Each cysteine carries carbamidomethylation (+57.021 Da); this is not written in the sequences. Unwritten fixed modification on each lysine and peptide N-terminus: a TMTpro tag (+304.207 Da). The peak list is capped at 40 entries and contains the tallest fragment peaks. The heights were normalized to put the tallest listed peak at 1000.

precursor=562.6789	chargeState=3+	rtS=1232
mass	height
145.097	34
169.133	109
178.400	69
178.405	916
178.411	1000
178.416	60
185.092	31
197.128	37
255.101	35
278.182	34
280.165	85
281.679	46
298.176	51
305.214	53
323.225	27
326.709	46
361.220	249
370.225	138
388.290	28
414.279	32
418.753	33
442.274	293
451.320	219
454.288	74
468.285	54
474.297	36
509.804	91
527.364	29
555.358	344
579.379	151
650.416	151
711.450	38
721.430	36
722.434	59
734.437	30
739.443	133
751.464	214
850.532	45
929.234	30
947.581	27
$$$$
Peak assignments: y1 +K 451.320; y5 850.532; y6 +P 947.581; y6 2+ 474.297; b1 +H 442.274; b2 +L 555.358; b2 2+ 278.182; b3 2+ +P 326.709; b4 +S 739.443; b4 2+ 370.225; b5 2+ +P 418.753; b4-H2O 721.430; b4-H2O 2+ 361.220; a1 414.279; a2 527.364; a4 711.450; int LPS-H2O 280.165; int LPS 298.176; cleaved tag 305.214
Top candidate: HLPSPQLGTK
Confidence: very high, 99%
Mods: only the fixed ones
Formula: C64[13C]14H130N16[15N]4O20
Calculated monoisotopic mass: 1685.0121 Da
Precursor mass error: +1.6 ppm
Bonds covered: 6 of 9
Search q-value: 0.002
From protein: Pleckstrin homology domain-containing family A member 4 (PLEKHA4, Q9H4M7)
Organism: Homo sapiens
Measured neutral mass: 1685.015 Da

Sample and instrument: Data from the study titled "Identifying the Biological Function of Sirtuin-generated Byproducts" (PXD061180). Organism of origin: Homo sapiens. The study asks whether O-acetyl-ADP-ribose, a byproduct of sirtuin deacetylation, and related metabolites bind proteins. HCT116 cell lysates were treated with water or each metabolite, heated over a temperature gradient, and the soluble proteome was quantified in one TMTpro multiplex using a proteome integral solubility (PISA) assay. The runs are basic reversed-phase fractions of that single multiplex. Sample conditions: strain: HCT116; material: cell lysate; extract: soluble fraction after 48-58 °C heat gradient; multiplexed treatments: water control, O-acetyl-ADP-ribose, ADP-ribose, nicotinamide, NAD, AMP (1 mM each). For digestion, trypsin was used. Tandem mass spectra were obtained on Orbitrap Fusion Lumos by means of HCD fragmentation.